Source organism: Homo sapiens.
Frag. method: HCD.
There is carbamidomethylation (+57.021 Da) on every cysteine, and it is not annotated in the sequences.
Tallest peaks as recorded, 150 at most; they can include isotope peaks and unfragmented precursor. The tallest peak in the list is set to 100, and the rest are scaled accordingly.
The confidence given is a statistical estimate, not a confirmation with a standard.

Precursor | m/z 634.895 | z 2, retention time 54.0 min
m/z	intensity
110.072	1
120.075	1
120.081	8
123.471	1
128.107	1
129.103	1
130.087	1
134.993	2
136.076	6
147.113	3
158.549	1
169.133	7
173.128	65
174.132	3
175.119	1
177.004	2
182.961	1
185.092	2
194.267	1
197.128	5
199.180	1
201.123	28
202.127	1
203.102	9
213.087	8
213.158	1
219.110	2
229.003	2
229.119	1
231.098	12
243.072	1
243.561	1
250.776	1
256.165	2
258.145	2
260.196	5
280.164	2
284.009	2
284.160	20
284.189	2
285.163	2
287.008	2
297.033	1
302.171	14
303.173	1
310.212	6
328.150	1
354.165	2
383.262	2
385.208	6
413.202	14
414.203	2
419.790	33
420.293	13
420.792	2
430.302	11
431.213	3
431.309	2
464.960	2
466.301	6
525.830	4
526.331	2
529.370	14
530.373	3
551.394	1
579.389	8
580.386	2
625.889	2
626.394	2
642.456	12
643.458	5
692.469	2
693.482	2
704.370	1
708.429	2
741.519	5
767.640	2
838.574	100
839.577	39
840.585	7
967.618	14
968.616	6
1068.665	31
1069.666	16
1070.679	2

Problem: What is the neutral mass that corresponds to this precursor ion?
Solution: M = (m/z − 1.00728) × 2 = 1267.775 Da.

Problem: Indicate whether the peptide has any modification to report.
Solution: No reportable modification.

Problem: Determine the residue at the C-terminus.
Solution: Lysine, i.e. K.

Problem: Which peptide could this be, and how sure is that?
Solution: SLTEPVIVGLLK
Posterior probability: 99%

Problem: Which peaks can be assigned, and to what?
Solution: y1 = 147.113, y2 = 260.196, y4 = 430.302, y5 = 529.370, y6 = 642.456, y7 = 741.519, y8 = 838.574, y8^2 = 419.790, y9 = 967.618, y10 = 1068.665, b2 = 201.123, b3 = 302.171, b4 = 431.213, y1-H2O = 129.103, y1-NH3 = 130.087, y10-H2O^2 = 525.830, b3-H2O = 284.160, b4-H2O = 413.202, a2 = 173.128, p-H2O^2 = 625.889, internal PV-CO = 169.133, internal PV = 197.128, internal TE-CO = 203.102, internal TE-H2O = 213.087, internal VI = 213.158, internal TE = 231.098, internal PVI = 310.212, internal TEP = 328.150, internal IVGL = 383.262, internal PVIVG = 466.301, internal PVIVGL = 579.389, a2+i = 174.132, b2+i = 202.127, b3-H2O+i = 285.163, b3+i = 303.173, b4-H2O+i = 414.203, y8^2+i = 420.293, y8^2+2i = 420.792, y4+i = 431.309, y10-H2O^2+i = 526.331, y5+i = 530.373, p-H2O^2+i = 626.394, y6+i = 643.458, y8+i = 839.577, y8+2i = 840.585, y9+i = 968.616, y10+i = 1069.666, y10+2i = 1070.679

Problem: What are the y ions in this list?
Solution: y1, y2, y4, y5, y6, y7, y8, y9 and y10.